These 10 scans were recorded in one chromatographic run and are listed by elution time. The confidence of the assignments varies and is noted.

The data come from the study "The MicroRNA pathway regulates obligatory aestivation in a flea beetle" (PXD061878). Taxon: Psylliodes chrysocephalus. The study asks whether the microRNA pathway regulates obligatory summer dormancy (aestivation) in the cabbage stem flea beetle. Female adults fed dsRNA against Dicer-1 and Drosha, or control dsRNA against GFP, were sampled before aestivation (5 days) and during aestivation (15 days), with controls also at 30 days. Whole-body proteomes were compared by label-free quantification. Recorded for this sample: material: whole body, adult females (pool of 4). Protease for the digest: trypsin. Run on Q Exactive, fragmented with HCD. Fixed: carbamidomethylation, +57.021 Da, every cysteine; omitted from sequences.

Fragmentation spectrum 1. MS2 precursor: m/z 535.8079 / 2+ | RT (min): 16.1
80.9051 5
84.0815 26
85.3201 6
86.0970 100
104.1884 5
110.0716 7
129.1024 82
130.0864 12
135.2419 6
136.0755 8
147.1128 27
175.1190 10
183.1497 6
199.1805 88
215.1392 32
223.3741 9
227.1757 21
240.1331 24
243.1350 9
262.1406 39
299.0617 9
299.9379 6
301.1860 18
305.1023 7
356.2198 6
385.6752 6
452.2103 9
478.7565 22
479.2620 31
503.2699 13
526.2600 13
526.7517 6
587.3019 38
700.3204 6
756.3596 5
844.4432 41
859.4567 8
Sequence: IIEKPIDDK
Certainty: confident
Fragment ions: 147.1128 = y1; 262.1406 = y2; 587.3019 = y5; 844.4432 = y7; 479.2620 = y8^2; 227.1757 = b2; 356.2198 = b3; 129.1024 = y1-18; 130.0864 = y1-17; 199.1805 = a2; 215.1392 = int IE-28; 243.1350 = int IE; 84.0815 = imm. K-17; 86.0970 = imm. L/I

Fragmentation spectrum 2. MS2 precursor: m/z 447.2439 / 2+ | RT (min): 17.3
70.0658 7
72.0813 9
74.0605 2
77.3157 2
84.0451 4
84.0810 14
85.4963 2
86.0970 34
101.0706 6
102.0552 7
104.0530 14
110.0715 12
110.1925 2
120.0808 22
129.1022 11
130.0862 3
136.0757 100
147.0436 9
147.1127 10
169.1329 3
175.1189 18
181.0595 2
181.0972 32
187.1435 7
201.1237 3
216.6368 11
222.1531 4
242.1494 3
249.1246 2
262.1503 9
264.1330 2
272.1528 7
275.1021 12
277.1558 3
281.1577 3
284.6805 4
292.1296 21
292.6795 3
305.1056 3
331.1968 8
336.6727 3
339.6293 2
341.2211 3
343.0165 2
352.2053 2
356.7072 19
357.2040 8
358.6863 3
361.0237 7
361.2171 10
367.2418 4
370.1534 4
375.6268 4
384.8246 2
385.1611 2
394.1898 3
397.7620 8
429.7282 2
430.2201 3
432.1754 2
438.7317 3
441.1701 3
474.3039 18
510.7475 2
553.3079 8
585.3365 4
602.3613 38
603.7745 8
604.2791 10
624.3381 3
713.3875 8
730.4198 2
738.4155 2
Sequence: YQQLVSR
Certainty: confident
Fragment ions: 175.1189 = y1; 262.1503 = y2; 361.2171 = y3; 474.3039 = y4; 602.3613 = y5; 730.4198 = y6; 292.1296 = b2; 585.3365 = y5-17; 292.6795 = y5-18^2; 713.3875 = y6-17; 356.7072 = y6-18^2; 357.2040 = y6-17^2; 275.1021 = b2-17; 264.1330 = a2; 438.7317 = parent-17^2; 242.1494 = int QL; 72.0813 = imm. V; 84.0451 = imm. Q-17; 86.0970 = imm. L/I; 101.0706 = imm. Q; 136.0757 = imm. Y

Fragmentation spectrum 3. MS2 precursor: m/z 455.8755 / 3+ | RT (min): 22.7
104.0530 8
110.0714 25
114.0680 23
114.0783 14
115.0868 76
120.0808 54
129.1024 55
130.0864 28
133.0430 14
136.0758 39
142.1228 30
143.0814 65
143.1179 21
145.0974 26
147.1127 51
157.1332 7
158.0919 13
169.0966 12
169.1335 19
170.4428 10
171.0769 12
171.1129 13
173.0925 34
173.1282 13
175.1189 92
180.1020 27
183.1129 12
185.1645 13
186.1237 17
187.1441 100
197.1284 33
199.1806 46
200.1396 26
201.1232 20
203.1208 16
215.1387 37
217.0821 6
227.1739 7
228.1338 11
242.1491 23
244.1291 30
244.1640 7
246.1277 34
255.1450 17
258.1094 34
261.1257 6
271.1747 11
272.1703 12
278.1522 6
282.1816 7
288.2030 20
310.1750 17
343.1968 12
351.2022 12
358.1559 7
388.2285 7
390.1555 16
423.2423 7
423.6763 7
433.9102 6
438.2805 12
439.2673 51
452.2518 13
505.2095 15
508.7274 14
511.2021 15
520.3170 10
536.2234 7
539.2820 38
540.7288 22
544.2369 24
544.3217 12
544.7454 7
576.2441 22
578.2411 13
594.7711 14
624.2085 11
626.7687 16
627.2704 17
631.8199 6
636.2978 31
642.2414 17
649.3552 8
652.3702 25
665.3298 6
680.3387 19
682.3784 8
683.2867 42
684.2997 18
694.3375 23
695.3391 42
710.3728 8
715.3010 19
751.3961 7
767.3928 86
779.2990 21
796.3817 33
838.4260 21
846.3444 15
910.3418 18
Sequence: ITAAVMHMGCM[Oxidation]K
Certainty: tentative
Other contenders: ITAAVMHM[Oxidation]GCMK [tentative]
The doubt is over which residue is modified.
Fragment ions (best match): 147.1127 = y1; 511.2021 = y4; 642.2414 = y5; 779.2990 = y6; 390.1555 = y6^2; 910.3418 = y7; 505.2095 = y8^2; 540.7288 = y9^2; 576.2441 = y10^2; 626.7687 = y11^2; 215.1387 = b2; 129.1024 = y1-18; 130.0864 = y1-17; 578.2411 = y5-64; 715.3010 = y6-64; 358.1559 = y6-64^2; 846.3444 = y7-64; 508.7274 = y9-64^2; 594.7711 = y11-64^2; 197.1284 = b2-18; 187.1441 = a2; 104.0530 = imm. M; 110.0714 = imm. H; 133.0430 = imm. C(cam); 627.2704 = y11^2 13C

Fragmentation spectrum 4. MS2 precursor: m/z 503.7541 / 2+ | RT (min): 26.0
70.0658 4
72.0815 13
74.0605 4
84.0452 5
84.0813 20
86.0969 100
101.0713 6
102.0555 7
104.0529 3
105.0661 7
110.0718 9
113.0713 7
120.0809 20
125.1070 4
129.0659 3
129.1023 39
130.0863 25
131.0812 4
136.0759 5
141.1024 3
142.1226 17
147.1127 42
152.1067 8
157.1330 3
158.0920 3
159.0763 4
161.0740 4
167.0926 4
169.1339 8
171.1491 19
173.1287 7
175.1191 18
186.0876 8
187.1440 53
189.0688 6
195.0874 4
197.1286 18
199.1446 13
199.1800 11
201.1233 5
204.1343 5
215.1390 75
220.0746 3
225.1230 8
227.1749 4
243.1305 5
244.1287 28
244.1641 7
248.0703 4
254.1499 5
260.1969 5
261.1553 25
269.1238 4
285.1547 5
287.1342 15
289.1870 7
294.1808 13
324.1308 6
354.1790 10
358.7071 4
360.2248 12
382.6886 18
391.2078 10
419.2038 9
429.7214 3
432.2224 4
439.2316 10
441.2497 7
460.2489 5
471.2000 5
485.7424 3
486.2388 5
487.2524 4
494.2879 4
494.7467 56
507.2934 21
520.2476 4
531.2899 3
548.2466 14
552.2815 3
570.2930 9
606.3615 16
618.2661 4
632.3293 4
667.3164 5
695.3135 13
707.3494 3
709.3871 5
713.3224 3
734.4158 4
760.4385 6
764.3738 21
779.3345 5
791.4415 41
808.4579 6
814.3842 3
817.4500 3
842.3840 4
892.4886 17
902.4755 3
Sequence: ELGHEFFK
Certainty: confident
Fragment ions: 147.1127 = y1; 294.1808 = y2; 441.2497 = y3; 570.2930 = y4; 707.3494 = y5; 354.1790 = y5^2; 764.3738 = y6; 382.6886 = y6^2; 439.2316 = y7^2; 243.1305 = b2; 713.3224 = b6; 129.1023 = y1-18; 130.0863 = y1-17; 552.2815 = y4-18; 225.1230 = b2-18; 419.2038 = b4-18; 548.2466 = b5-18; 695.3135 = b6-18; 842.3840 = b7-18; 102.0555 = a1; 215.1390 = a2; 494.7467 = parent-18^2; 167.0926 = int GH-28; 195.0874 = int GH; 324.1308 = int GHE; 471.2000 = int GHEF; 84.0452 = imm. E-18; 84.0813 = imm. K-17; 86.0969 = imm. L/I; 110.0718 = imm. H; 120.0809 = imm. F
Probable second peptide in the scan: LTGQVFVGGK (2+), giving 204.1343 = y2; 261.1553 = y3; 360.2248 = y4; 507.2934 = y5; 606.3615 = y6; 734.4158 = y7; 791.4415 = y8; 892.4886 = y9

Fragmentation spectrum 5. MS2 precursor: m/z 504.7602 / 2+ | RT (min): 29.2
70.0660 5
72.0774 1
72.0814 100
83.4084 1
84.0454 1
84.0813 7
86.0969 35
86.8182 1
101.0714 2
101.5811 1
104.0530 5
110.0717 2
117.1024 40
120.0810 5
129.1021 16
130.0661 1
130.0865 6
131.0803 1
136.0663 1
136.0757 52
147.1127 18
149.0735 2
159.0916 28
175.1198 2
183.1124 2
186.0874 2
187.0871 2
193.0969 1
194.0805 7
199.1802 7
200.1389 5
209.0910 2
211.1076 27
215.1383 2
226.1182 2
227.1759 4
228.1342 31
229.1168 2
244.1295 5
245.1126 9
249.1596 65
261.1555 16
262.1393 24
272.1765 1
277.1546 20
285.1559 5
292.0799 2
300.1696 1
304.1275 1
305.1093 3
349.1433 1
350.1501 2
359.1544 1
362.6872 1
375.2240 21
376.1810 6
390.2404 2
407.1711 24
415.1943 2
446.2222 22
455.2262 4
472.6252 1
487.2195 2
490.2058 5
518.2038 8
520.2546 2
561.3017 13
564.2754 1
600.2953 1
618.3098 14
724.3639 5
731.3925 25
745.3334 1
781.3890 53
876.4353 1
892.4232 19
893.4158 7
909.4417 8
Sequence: VQGYWIDK
Certainty: confident
Fragment ions: 147.1127 = y1; 262.1393 = y2; 375.2240 = y3; 561.3017 = y4; 724.3639 = y5; 362.6872 = y5^2; 781.3890 = y6; 909.4417 = y7; 455.2262 = y7^2; 228.1342 = b2; 285.1559 = b3; 129.1021 = y1-18; 130.0865 = y1-17; 244.1295 = y2-18; 245.1126 = y2-17; 892.4232 = y7-17; 446.2222 = y7-18^2; 211.1076 = b2-17; 200.1389 = a2; 186.0874 = int QG; 229.1168 = int ID; 272.1765 = int WI-28; 300.1696 = int WI; 350.1501 = int YW; 407.1711 = int GYW; 415.1943 = int WID; 520.2546 = int GYWI; 72.0814 = imm. V; 84.0454 = imm. Q-17; 84.0813 = imm. K-17; 86.0969 = imm. L/I; 101.0714 = imm. Q; 136.0757 = imm. Y; 159.0916 = imm. W

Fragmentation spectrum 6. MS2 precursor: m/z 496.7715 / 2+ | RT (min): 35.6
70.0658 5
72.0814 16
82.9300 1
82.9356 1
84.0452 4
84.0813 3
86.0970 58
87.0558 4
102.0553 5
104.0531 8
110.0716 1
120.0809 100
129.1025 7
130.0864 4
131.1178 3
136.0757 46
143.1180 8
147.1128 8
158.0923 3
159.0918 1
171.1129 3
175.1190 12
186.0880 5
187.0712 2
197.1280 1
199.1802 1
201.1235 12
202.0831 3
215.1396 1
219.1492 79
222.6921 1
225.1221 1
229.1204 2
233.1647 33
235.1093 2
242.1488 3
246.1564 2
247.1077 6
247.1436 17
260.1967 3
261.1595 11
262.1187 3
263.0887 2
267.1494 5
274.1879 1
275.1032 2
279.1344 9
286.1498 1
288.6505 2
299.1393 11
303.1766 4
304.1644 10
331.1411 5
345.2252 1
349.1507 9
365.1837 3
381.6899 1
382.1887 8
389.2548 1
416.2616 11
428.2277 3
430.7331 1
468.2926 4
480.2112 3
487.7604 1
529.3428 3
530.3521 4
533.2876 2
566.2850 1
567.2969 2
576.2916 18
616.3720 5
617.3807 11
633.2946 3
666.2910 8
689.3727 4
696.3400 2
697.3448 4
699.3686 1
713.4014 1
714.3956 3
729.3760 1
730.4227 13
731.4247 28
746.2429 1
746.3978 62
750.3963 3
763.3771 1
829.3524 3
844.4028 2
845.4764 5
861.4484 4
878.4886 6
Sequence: FVGICIQR
Certainty: confident
Fragment ions: 175.1190 = y1; 303.1766 = y2; 416.2616 = y3; 576.2916 = y4; 288.6505 = y4^2; 689.3727 = y5; 746.3978 = y6; 845.4764 = y7; 247.1436 = b2; 304.1644 = b3; 158.0923 = y1-17; 729.3760 = y6-17; 365.1837 = y6-17^2; 219.1492 = a2; 487.7604 = parent-18^2; 143.1180 = int GI-28; 171.1129 = int GI; 242.1488 = int IQ; 331.1411 = int GIC; 72.0814 = imm. V; 84.0452 = imm. Q-17; 86.0970 = imm. L/I; 120.0809 = imm. F

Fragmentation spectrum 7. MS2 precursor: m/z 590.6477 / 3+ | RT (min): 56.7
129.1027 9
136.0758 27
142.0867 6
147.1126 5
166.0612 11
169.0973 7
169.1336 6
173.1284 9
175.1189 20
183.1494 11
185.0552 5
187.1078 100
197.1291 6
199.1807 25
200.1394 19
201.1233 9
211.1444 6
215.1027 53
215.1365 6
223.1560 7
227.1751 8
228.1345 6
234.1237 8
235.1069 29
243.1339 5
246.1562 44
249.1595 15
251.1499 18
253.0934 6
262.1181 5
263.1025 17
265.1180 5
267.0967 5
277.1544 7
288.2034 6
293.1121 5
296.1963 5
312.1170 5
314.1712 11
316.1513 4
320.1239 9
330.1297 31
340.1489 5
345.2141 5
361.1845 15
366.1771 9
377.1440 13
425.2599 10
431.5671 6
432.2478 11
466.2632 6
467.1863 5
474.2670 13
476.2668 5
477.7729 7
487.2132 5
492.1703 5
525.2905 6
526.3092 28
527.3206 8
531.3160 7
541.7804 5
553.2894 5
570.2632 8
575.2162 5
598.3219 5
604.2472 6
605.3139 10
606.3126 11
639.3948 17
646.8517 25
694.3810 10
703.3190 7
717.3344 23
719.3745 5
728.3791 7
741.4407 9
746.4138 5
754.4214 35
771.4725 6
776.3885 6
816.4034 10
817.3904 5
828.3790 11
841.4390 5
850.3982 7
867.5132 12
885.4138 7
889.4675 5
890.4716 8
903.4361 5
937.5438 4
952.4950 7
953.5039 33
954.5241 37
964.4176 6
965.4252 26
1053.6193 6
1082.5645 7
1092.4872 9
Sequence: IHDFGFVSLDITHIR
Certainty: confident
Fragment ions: 175.1189 = y1; 288.2034 = y2; 425.2599 = y3; 526.3092 = y4; 639.3948 = y5; 754.4214 = y6; 867.5132 = y7; 477.7729 = y8^2; 251.1499 = b2; 366.1771 = b3; 570.2632 = b5; 717.3344 = b6; 816.4034 = b7; 903.4361 = b8; 223.1560 = a2; 316.1513 = int SLD; 320.1239 = int DFG

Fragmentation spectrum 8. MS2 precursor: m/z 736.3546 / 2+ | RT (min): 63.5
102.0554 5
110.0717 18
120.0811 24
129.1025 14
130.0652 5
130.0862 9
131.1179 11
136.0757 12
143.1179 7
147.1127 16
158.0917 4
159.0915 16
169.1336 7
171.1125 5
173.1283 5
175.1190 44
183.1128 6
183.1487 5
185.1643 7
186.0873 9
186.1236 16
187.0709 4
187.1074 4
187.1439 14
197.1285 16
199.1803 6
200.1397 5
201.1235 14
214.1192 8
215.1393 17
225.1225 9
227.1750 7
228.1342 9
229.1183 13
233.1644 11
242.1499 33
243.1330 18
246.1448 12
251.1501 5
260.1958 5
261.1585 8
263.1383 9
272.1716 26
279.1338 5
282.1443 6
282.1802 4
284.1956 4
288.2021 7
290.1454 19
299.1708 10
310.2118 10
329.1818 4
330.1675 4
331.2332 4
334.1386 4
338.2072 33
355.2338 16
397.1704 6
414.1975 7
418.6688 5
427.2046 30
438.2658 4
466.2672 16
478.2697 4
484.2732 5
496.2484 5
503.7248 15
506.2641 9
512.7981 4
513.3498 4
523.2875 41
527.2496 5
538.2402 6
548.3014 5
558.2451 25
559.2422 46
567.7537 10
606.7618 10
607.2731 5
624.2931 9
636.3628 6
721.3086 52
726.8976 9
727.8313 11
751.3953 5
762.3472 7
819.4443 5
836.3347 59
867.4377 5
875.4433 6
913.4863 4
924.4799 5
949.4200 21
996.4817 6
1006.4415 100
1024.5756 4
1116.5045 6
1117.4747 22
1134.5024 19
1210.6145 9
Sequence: [Gln->pyro-Glu]-QLLQGLDYMHDR
Certainty: confident
Fragment ions: 175.1190 = y1; 290.1454 = y2; 427.2046 = y3; 558.2451 = y4; 721.3086 = y5; 836.3347 = y6; 418.6688 = y6^2; 949.4200 = y7; 1006.4415 = y8; 503.7248 = y8^2; 1134.5024 = y9; 567.7537 = y9^2; 624.2931 = y10^2; 225.1225 = b2; 338.2072 = b3; 466.2672 = b4; 523.2875 = b5; 751.3953 = b7; 158.0917 = y1-17; 1117.4747 = y9-17; 559.2422 = y9-17^2; 506.2641 = b5-17; 197.1285 = a2; 310.2118 = a3; 143.1179 = int GL-28; 171.1125 = int GL; 186.0873 = int QG; 199.1803 = int LL-28; 201.1235 = int LD-28; 227.1750 = int LL; 229.1183 = int LD; 242.1499 = int LQ; 299.1708 = int LQG; 355.2338 = int LLQ; 414.1975 = int QGLD; 110.0717 = imm. H; 136.0757 = imm. Y

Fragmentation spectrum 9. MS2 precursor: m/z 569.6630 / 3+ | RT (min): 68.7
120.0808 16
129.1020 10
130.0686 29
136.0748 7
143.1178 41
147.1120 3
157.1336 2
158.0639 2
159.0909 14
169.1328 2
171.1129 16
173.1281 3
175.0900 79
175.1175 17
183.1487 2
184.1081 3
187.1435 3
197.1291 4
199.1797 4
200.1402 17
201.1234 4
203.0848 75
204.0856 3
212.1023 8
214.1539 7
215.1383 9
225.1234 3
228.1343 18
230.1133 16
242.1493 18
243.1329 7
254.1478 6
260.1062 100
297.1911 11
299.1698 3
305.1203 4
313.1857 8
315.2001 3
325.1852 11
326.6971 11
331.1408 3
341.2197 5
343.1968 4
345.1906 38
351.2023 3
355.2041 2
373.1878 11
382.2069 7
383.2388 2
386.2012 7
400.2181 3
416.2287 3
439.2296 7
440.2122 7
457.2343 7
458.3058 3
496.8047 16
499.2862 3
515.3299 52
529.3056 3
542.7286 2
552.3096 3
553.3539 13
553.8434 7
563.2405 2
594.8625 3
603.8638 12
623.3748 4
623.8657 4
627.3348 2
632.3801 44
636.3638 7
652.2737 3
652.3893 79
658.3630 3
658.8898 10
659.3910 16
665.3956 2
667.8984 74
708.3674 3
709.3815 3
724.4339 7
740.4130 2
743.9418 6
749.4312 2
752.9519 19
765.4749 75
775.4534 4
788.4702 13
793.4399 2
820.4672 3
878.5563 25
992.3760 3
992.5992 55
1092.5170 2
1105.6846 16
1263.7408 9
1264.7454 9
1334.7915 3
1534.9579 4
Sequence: MAGIAGTINILHGLGLR
Certainty: confident
Fragment ions: 175.1175 = y1; 458.3058 = y4; 515.3299 = y5; 652.3893 = y6; 326.6971 = y6^2; 765.4749 = y7; 383.2388 = y7^2; 878.5563 = y8; 992.5992 = y9; 496.8047 = y9^2; 1105.6846 = y10; 603.8638 = y11^2; 1263.7408 = y12; 632.3801 = y12^2; 1334.7915 = y13; 667.8984 = y13^2; 724.4339 = y14^2; 752.9519 = y15^2; 788.4702 = y16^2; 203.0848 = b2; 260.1062 = b3; 373.1878 = b4; 594.8625 = y11-18^2; 623.3748 = y12-18^2; 623.8657 = y12-17^2; 658.8898 = y13-18^2; 659.3910 = y13-17^2; 743.9418 = y15-18^2; 175.0900 = a2; 143.1178 = int GI-28; 171.1129 = int GI; 187.1435 = int TI-28; 197.1291 = int TI-18; 200.1402 = int IN-28; 212.1023 = int AGT-18; 215.1383 = int TI; 228.1343 = int IN; 230.1133 = int AGT; 242.1493 = int AGI; 299.1698 = int GIAG; 313.1857 = int AGIA; 341.2197 = int INI; 343.1968 = int IAGT; 386.2012 = int GTIN; 204.0856 = b2 13C; 1264.7454 = y12 13C

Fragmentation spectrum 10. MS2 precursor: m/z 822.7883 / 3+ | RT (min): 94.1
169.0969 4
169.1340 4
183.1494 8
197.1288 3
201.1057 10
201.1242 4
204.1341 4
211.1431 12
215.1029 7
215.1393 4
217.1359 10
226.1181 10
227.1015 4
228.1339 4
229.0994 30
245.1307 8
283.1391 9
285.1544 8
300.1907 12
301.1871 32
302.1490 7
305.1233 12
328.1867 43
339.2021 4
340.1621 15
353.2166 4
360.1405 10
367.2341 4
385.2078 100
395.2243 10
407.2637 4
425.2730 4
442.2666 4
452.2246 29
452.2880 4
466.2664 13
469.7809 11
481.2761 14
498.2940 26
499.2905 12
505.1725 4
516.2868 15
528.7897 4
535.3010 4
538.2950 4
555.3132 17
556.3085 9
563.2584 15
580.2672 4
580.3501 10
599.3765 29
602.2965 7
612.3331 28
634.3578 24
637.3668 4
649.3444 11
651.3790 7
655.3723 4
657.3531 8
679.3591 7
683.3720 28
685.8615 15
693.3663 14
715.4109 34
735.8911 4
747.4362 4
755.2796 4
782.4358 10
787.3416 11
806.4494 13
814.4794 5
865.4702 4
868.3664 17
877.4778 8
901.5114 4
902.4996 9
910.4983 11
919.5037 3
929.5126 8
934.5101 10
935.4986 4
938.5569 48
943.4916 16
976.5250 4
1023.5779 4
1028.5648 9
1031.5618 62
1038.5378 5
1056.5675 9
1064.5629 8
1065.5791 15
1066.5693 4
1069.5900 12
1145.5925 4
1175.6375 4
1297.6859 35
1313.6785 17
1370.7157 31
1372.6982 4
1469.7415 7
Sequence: IMAAGSAIIDLLPMMPEIPEIIK
Certainty: fairly confident
Fragment ions: 599.3765 = y5; 300.1907 = y5^2; 938.5569 = y8; 469.7809 = y8^2; 1069.5900 = y9; 535.3010 = y9^2; 1297.6859 = y11; 649.3444 = y11^2; 245.1307 = b2; 602.2965 = b7; 943.4916 = b10; 1056.5675 = b11; 1031.5618 = y19-18^2; 217.1359 = a2; 360.1405 = int PMM